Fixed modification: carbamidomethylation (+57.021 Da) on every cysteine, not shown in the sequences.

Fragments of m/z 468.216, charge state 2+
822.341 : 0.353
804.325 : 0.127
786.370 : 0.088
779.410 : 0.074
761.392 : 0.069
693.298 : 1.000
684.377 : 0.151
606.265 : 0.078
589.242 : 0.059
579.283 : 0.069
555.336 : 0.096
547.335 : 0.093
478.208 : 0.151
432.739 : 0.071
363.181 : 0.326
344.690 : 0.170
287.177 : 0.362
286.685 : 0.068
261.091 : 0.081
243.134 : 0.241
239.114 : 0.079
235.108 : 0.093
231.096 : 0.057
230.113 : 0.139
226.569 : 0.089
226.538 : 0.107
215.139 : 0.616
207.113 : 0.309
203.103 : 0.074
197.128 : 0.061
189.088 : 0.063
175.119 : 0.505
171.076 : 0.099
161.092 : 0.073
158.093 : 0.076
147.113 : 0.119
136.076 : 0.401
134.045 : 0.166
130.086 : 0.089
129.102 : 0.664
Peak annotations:
175.12 y1
363.18 y3
478.21 y4
606.27 y5
693.30 y6
822.34 y7
243.13 b2
158.09 y1-NH3
231.10 y4-NH3++
589.24 y5-NH3
804.33 y7-H2O
215.14 a2
Assignment: LESQDGMR
ID confidence: 0.99
PTMs: none | Molecular formula: C36H62N12O15S | Explained intensity: 47% | Protein match: Uridine kinase (Ferpe_0373, H9UAH0) | Residues: 63-70 | Taxon: Fervidobacterium pennivorans | Neutral mass: 934.417 Da | Specificity: one end was not made by the enzyme | Residues the ladder does not order: G6-M7

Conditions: Origin (species): Fervidobacterium pennivorans DSM 9078. For digestion, trypsin was used. Spectra were acquired on Orbitrap Exploris 480.